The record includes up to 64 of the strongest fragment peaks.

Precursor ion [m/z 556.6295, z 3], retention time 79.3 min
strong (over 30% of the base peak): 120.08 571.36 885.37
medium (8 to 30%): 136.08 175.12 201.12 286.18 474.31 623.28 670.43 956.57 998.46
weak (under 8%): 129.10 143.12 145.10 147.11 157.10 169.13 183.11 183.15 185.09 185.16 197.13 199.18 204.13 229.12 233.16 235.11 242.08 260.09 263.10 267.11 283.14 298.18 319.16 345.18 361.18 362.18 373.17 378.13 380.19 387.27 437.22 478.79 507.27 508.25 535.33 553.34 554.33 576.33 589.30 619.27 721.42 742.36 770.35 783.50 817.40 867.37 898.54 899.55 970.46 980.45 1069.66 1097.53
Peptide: HELGADFDLVPSLVR, probability 99%
Mods: none
Formula: C75H118N20O23
Calculated monoisotopic mass: 1666.8679 Da
Precursor mass error: -0.7 ppm
Cleavages seen: 12 of 14
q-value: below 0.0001
What each peak is:
120.08,immonium F
157.10,int PS-CO
169.13,int VP-CO
175.12,y(1)
183.11,int SL-H2O
185.09,int PS
197.13,int VP
201.12,int SL
229.12,int DL
235.11,int DF-CO
263.10,int DF
267.11,b(2)
286.18,y(5)++
298.18,int PSL
362.18,b(3)-H2O
378.13,int DFD
380.19,b(3)
387.27,y(3)
437.22,b(4)
474.31,y(4)
508.25,b(5)
553.34,y(5)-H2O
554.33,y(5)-NH3
571.36,y(5)
623.28,b(6)
670.43,y(6)
770.35,b(7)
783.50,y(7)
867.37,b(8)-H2O
885.37,b(8)
898.54,y(8)
970.46,a(9)
980.45,b(9)-H2O
998.46,b(9)
1097.53,b(10)

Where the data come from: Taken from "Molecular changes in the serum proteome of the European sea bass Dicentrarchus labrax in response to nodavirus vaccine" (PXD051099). The material is from Dicentrarchus labrax. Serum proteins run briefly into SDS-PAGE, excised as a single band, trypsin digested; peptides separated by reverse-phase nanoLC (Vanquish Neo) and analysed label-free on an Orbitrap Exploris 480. Sample conditions: material: blood serum. The enzyme used for digestion was trypsin. The spectra were recorded on Orbitrap Exploris 480.